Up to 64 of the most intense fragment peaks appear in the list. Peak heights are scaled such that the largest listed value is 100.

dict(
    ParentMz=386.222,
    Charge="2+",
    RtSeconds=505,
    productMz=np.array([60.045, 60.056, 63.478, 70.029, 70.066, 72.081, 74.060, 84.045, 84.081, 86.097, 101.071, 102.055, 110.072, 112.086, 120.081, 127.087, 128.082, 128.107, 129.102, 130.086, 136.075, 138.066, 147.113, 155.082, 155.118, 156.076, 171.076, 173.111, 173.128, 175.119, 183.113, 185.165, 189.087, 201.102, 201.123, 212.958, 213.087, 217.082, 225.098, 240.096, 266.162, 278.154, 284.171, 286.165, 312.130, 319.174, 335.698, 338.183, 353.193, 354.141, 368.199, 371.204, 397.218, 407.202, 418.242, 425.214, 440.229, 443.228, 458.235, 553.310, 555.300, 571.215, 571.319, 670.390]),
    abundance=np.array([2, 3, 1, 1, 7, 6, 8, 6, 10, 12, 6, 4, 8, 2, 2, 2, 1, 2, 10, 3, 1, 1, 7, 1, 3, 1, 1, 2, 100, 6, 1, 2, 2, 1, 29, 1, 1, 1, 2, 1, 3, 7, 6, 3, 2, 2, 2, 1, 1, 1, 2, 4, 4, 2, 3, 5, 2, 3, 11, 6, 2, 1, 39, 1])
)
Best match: TVLSSHK (prob. 0.99)
Modified residues: none; Calculated monoisotopic mass: 770.4287 Da; Cleavages seen: 6 of 6; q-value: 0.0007; Source protein: Stalled ribosome sensor GCN1 (GCN1, A0A3Q1N191); Taxon: Bos taurus; Observed mass: 770.429 Da; Residues the ladder does not order: none
Identified fragments:
| m/z | ion |
|---|---|
| 60.045 | S immonium |
| 72.081 | V immonium |
| 74.060 | a1 |
| 84.081 | K-NH3 immonium |
| 86.097 | L/I immonium |
| 110.072 | H immonium |
| 129.102 | y1-H2O |
| 130.086 | y1-NH3 |
| 147.113 | y1 |
| 173.128 | a2 |
| 183.113 | b2-H2O |
| 201.123 | b2 |
| 225.098 | int(SH) |
| 266.162 | y2-H2O |
| 284.171 | y2 |
| 286.165 | y5++ |
| 312.130 | int(SSH) |
| 335.698 | y6++ |
| 353.193 | y3-H2O |
| 371.204 | y3 |
| 425.214 | int(LSSH) |
| 440.229 | y4-H2O |
| 458.235 | y4 |
| 553.310 | y5-H2O |
| 571.319 | y5 |
| 670.390 | y6 |

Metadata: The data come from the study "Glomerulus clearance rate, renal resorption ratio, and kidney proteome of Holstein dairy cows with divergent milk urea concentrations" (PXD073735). Organism(s): Bos taurus. The sample: strain: German Holstein; material: kidney cortex and medulla; medium: total mixed ration, 15% crude protein. Digestion enzyme: trypsin. Spectra from Q Exactive HF.